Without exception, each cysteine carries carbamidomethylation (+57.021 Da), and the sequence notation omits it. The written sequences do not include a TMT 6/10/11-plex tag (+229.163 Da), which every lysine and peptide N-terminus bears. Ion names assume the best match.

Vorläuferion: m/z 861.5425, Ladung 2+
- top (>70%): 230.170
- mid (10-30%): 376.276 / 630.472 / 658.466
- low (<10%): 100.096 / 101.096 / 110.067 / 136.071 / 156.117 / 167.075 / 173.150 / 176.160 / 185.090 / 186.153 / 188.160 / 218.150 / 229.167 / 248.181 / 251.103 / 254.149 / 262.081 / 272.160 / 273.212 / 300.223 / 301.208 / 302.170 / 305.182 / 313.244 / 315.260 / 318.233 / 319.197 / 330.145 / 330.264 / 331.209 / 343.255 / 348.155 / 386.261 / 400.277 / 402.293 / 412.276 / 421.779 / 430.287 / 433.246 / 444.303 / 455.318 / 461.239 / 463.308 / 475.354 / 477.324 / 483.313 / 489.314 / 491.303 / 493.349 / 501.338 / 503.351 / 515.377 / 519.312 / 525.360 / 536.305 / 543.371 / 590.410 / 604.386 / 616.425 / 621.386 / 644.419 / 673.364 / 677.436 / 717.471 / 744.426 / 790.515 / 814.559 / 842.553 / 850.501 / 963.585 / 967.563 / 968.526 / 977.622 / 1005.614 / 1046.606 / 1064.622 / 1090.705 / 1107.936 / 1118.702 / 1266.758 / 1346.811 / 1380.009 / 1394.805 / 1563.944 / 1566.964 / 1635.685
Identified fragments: 230.170 (whole tag), 273.212 (a1), 301.208 (b1), 330.145 (internal-PSY-H2O), 348.155 (internal-PSY), 376.276 (y1), 421.779 (b4++), 461.239 (internal-PSYL), 491.303 (y2), 604.386 (y3), 630.472 (a2), 658.466 (b2), 717.471 (y4), 814.559 (a4), 842.553 (b4), 967.563 (y6), 977.622 (a5), 1005.614 (b5), 1046.606 (y7-H2O), 1064.622 (y7), 1090.705 (a6), 1118.702 (b6), 1346.811 (b8)
What it could be:
1. AKPSYLIDK (99%)
PTMs: only the fixed ones
Elemental formula: C72[13C]12H139N14[15N]3O20
Protein's organism: Homo sapiens
Precursor neutral mass: 1721.070 Da
Order not shown by the fragments: none

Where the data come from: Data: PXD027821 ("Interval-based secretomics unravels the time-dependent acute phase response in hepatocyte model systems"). organism=Homo sapiens. The digestion used trypsin. The experiment used Q Exactive as its mass spectrometer.